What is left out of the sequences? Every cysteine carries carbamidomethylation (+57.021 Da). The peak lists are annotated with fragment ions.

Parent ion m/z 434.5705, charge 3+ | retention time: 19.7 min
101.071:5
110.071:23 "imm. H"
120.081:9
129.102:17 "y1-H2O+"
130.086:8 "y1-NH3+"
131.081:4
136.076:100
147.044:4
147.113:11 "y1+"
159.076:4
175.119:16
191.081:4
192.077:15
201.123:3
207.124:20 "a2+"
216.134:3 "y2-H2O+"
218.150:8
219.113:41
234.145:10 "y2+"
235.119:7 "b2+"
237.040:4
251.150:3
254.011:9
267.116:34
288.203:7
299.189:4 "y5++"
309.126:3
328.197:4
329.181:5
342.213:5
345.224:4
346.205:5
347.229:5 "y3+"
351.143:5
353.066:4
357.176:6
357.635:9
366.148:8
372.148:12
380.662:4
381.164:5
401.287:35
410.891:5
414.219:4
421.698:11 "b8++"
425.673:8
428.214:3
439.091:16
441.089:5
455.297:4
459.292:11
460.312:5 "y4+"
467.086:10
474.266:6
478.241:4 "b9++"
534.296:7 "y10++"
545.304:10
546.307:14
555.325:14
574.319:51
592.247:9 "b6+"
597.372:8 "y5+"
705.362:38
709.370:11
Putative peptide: [Delta:H(2)C(2)]-AHGGENIHIISK (confidence 0.80) / none of these (confidence 0.20)
Measured neutral mass: 1300.690 Da

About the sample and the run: Proteolysis was carried out with trypsin. Instrument: Orbitrap Exploris 480, HCD.